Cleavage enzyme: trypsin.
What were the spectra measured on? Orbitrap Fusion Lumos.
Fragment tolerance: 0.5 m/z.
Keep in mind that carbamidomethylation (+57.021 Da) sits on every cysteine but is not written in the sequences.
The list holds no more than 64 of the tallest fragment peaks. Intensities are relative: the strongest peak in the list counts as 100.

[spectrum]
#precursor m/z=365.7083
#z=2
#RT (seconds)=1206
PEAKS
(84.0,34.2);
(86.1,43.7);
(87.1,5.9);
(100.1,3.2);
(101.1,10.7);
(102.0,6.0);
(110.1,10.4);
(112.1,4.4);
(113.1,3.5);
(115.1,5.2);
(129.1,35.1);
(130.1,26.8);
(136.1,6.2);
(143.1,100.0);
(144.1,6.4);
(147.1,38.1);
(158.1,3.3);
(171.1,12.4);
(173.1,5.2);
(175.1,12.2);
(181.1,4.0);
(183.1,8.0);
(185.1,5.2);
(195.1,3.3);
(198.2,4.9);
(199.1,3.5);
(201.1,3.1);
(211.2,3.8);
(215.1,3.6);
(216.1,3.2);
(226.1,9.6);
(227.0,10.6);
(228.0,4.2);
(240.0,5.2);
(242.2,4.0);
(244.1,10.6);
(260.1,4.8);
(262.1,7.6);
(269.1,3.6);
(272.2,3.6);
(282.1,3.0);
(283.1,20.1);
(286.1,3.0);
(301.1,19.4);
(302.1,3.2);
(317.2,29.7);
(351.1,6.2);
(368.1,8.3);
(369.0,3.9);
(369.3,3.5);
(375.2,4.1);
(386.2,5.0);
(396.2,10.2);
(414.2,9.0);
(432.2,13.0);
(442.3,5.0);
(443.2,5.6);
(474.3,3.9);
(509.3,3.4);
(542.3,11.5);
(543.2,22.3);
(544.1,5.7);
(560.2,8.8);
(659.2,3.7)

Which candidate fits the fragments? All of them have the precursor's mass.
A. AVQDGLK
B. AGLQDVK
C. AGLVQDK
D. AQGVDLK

Chosen: A (AVQDGLK). Compare the matched b and y ions: 8 for A, 5 for B, 6 for C and 5 for D.

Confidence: near certain, 99%
Fragment assignments:
143.1 a2
86.1 immonium L/I
147.1 y1
129.1 y1-H2O
317.2 y3
543.2 y5-NH3
432.2 y4
171.1 b2
542.3 y5-H2O
396.2 b4-H2O
414.2 b4 or y4-H2O
560.2 y5
544.1 y5-NH3 M+1
443.2 a5
386.2 a4
260.1 y2
242.2 y2-H2O
282.1 b3-NH3